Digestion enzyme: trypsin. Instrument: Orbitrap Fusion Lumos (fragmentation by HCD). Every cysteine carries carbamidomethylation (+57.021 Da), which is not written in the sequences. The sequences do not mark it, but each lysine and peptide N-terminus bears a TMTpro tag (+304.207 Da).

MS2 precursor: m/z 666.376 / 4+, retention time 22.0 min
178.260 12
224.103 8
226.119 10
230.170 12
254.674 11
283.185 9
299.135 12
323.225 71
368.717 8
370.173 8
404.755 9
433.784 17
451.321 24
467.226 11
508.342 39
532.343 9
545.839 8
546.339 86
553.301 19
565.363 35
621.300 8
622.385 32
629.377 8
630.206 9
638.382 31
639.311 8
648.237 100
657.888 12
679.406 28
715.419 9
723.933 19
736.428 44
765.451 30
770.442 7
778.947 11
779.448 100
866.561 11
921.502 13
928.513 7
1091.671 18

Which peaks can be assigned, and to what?
451.321: y1 +K; 508.342: y2 +G; 254.674: y2^2+; 565.363: y3 +G; 283.185: y3^2+; 622.385: y4 +G; 679.406: y5 +G; 736.428: y6 +G; 368.717: y6^2+; 921.502: y9 +GGA; 553.301: y11^2+ +PS; 866.561: b2 +KE; 433.784: b2^2+; 1091.671: b4 +PQ; 546.339: b4^2+; 638.382: b6^2+ +PS; 715.419: b8^2+ +GP; 779.448: b9^2+ +Q; 928.513: b13^2+; 629.377: b6-H2O^2+; 657.888: b7-H2O^2+; 770.442: b9-H2O^2+; 226.119: internal-PQ; 299.135: internal-PSGG; 370.173: internal-QPSG; 467.226: internal-PQPSG

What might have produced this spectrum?
KEPQPSGPQPSGGAGGGGGK, 0.99

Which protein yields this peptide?
Mitochondrial inner membrane m-AAA protease component AFG3L2 (Afg3l2, Q8JZQ2), residues 97 to 116.

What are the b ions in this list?
b2, b4, b6, b8, b9 and b13.

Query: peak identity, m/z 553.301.
m/z 553.301 is y11^2+: the last 11 residues (PSGGAGGGGGK), charge 2+.

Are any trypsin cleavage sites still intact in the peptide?
After K1; 1 in total.